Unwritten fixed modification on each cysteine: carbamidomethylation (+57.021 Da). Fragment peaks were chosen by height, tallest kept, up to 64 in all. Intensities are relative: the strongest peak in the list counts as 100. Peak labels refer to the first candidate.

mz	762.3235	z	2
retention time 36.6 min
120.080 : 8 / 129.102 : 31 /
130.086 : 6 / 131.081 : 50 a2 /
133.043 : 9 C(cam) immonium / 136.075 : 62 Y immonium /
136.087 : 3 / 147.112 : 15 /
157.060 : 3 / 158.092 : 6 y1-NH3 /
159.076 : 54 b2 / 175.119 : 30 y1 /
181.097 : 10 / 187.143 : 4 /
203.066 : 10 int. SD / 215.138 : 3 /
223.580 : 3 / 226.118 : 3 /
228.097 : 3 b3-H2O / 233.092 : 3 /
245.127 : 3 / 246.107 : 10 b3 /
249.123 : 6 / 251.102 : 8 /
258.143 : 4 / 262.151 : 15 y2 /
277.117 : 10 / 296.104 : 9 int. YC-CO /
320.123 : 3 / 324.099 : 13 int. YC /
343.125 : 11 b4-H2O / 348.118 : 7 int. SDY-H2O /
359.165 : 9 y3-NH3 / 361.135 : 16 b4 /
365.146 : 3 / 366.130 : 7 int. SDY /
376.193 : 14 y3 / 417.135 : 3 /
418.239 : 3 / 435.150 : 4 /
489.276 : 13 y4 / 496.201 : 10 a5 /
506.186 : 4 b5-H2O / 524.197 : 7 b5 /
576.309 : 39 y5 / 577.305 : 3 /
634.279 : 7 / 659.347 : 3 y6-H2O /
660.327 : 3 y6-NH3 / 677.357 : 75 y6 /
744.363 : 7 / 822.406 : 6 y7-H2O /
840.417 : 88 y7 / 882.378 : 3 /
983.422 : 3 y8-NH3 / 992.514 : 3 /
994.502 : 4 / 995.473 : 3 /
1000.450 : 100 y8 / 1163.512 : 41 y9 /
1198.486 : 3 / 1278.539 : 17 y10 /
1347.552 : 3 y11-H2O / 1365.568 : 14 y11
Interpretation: SASDYCYTSLNSR
ID confidence: confident
Modified residues: only the fixed ones
Calculated monoisotopic mass: 1522.6358 Da
Cleavages seen: 11 of 12
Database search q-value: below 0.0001
Protein: Disintegrin and metalloproteinase domain-containing protein 1b (Adam1b, Q8R534)
Location: 522-534
Organism: Mus musculus
Measured neutral mass: 1522.632 Da
Residues whose order the peaks leave open: S1-A2

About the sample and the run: The sample under study is from Mus musculus. Sample details: material: male germ cells; time: round spermatids; fraction: fraction 1. Proteolysis was carried out with trypsin. Instrument and fragmentation method: Q Exactive HF, HCD.